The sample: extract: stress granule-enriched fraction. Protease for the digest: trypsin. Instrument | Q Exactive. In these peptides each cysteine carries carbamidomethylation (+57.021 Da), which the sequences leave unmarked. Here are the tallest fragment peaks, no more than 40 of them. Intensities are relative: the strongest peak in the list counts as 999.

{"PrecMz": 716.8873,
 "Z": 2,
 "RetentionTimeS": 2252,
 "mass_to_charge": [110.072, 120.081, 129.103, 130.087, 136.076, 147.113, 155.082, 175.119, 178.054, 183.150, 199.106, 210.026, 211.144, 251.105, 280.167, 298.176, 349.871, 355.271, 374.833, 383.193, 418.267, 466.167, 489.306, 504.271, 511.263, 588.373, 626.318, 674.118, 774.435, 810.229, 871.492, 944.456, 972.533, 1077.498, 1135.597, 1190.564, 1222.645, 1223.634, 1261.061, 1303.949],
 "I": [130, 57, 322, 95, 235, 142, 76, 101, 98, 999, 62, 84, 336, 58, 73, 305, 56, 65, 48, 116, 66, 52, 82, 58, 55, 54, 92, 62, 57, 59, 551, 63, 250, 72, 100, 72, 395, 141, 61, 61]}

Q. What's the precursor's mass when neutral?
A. In daltons, 1431.760, from (m/z − 1.00728) × 2.

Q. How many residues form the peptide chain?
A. 14 amino acid residues.

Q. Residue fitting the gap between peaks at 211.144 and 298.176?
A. The match is serine (S): gap 87.032, residue mass 87.032.

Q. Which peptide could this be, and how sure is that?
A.
* PISYTPGEVATAVK [very strong, 99%]

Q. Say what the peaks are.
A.
y(1)-H2O	129.103
y(1)-NH3	130.087
imm Y	136.076
y(1)	147.113
int. PG	155.082
a(2)	183.150
int. TP	199.106
b(2)	211.144
int. SY	251.105
b(3)-H2O	280.167
b(3)	298.176
int. PGEV	383.193
y(4)	418.267
y(5)	489.306
y(6)	588.373
y(8)	774.435
y(9)	871.492
y(10)	972.533
y(11)	1135.597
y(12)	1222.645

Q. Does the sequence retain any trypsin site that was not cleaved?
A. Missed cleavages: none.

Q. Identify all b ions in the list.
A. b2 and b3.

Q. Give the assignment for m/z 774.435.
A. Ion y(8) is the peak at m/z 774.435: the last 8 residues (GEVATAVK), charge 1+.

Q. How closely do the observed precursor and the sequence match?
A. The expected m/z is 716.8877, making the error -0.6 ppm.